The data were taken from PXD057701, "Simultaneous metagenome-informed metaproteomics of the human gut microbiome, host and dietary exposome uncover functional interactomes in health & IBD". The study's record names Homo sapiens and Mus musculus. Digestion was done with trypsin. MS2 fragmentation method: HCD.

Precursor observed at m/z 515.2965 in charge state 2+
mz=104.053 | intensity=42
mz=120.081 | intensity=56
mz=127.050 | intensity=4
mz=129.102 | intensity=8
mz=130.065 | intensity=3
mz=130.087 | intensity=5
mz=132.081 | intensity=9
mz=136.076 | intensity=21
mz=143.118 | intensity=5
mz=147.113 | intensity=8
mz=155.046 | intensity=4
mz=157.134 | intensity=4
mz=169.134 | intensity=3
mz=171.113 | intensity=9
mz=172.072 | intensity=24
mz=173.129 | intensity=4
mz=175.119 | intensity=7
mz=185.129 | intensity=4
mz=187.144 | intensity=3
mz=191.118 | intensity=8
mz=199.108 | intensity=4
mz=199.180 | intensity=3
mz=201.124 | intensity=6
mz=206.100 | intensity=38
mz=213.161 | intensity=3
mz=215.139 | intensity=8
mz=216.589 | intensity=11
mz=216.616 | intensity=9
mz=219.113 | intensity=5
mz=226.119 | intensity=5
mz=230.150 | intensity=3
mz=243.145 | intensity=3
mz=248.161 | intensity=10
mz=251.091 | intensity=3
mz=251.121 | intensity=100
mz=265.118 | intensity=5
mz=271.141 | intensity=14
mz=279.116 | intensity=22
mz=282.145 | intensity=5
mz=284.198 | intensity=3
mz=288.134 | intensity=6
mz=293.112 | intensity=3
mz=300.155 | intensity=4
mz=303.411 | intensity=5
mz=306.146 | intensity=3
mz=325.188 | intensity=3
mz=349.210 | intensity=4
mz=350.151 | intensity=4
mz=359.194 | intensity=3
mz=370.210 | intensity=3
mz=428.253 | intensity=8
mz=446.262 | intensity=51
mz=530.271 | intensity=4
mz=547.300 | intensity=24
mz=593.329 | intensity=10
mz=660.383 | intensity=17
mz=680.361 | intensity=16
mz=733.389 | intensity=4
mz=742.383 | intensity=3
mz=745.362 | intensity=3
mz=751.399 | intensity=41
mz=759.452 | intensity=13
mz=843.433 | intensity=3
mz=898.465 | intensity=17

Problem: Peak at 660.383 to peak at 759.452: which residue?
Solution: It works out to 99.069, which fits valine (V) (residue mass 99.068).

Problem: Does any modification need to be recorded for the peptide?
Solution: No, none to report.

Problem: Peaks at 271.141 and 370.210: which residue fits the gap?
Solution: The gap comes to 99.069. The residue that fits is valine (V), residue mass 99.068.

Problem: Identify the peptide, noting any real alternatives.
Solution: GNVVLPFQR
Certainty: high

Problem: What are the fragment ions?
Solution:
120.081 → imm. F
155.046 → b2-NH3
172.072 → b2
175.119 → y1
243.145 → a3
271.141 → b3
370.210 → b4
530.271 → y4-NH3
547.300 → y4
660.383 → y5
759.452 → y6
Probable co-eluting peptide: MFASFPTTK [z=2] - y1 147.113, y2 248.161, b2 279.116, y3 349.210, b3 350.151, y4 446.262, y5 593.329, y6 680.361, y7 751.399, y8 898.465